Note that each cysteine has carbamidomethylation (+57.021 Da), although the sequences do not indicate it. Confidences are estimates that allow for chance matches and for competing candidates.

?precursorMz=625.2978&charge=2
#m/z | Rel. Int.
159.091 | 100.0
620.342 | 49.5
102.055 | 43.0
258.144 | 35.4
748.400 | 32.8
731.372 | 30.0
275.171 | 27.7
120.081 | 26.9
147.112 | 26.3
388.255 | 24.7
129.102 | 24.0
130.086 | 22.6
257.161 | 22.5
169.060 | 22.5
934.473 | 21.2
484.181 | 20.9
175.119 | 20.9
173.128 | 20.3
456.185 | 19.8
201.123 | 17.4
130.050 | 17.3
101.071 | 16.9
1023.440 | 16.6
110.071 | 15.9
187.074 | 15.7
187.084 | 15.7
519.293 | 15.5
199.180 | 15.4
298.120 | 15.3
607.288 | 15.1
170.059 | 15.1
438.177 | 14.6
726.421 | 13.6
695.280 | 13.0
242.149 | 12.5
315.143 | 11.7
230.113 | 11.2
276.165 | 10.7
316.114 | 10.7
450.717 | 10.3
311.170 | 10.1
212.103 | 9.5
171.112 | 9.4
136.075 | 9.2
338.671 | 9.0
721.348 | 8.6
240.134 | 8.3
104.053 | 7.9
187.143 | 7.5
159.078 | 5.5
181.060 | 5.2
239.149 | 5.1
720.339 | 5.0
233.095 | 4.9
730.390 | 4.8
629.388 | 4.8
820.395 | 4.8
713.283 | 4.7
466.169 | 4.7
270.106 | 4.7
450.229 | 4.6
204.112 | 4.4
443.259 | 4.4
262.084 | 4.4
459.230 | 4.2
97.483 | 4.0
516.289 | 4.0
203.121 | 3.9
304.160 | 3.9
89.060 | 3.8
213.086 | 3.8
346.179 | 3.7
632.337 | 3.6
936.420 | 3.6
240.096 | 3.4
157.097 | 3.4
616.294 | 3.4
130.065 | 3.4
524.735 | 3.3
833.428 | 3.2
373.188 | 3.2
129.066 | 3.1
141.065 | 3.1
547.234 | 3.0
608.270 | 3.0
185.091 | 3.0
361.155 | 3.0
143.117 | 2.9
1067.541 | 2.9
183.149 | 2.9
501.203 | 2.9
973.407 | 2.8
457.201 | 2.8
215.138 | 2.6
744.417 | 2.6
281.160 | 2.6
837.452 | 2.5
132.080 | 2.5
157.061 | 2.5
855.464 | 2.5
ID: EGEWQTMIQK
Estimated probability: 99%
Competing matches: none
PTMs: none | Calculated monoisotopic mass: 1248.5809 Da | Explained intensity: 57% | Bond coverage: 8 of 9 | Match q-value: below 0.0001
Peak annotations: y1 at 147.112; y2 at 275.171; y3 at 388.255; y4 at 519.293; y5 at 620.342; y6 at 748.400; y7 at 934.473; b2 at 187.074; b3 at 316.114; y1-H2O at 129.102; y1-NH3 at 130.086; y2-H2O at 257.161; y2-NH3 at 258.144; y6-H2O at 730.390; y6-NH3 at 731.372; y7-NH3++ at 459.230; b2-H2O at 169.060; b4-H2O at 484.181; b6-H2O at 713.283; a1 at 102.055; a2 at 159.078; precursor-H2O++ at 616.294; internal-QT-H2O at 212.103; internal-QT at 230.113; internal-TM at 233.095; internal-IQ at 242.149; internal-WQ at 315.143; internal-TMI at 346.179; internal-QTM at 361.155; internal-MIQ at 373.188; internal-WQTM at 547.234; Imm-Q at 101.071; Imm-M at 104.053; Imm-W at 159.091

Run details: This one is from Mus musculus. Sample conditions: strain: Pkd1 flox/flox; Pax8rtTA; TetOCre; material: primary kidney cell culture; extract: anti-Anks3 immunoprecipitate, 75 kDa gel band. The protease used was trypsin. Data acquired on Q Exactive Plus.